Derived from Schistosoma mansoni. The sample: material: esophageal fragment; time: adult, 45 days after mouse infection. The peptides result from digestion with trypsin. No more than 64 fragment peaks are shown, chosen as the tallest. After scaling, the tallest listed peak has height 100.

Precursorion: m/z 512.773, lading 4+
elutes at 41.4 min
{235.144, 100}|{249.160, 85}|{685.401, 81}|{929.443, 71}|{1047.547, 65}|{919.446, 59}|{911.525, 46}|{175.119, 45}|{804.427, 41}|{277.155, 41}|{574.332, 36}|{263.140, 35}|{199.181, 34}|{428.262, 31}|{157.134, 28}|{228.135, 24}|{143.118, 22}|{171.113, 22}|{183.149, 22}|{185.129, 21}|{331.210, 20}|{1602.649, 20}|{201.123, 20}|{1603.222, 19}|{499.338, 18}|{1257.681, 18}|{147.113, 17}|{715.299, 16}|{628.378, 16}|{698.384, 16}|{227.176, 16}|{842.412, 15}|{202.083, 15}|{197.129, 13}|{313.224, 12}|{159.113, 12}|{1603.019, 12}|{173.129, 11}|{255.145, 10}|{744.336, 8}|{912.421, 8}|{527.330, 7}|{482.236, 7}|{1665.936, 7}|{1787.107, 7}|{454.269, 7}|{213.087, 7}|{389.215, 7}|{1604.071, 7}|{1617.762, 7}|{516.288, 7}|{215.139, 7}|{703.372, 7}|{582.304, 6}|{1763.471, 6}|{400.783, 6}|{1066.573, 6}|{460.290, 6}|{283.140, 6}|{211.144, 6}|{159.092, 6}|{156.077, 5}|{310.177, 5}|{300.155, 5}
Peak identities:
* 175.119 = y1
* 202.083 = int(GGS)
* 228.135 = int(LGG)
* 235.144 = a2
* 263.140 = b2
* 389.215 = y3
* 454.269 = int(DPIK)
* 574.332 = y5
* 703.372 = y6
* 804.427 = y7
* 919.446 = y8
* 1047.547 = y9
* 1257.681 = y11
ID: VYLGGSVDPIKDTEGKVDR
Certainty: almost certain
Modified residues: none
Formula: C89H146N24O31
Theoretical neutral mass: 2047.0586 Da
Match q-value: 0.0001
Order not shown by the fragments: V1-Y2, L3-D8, P9-I10, G15-K16, V17-D18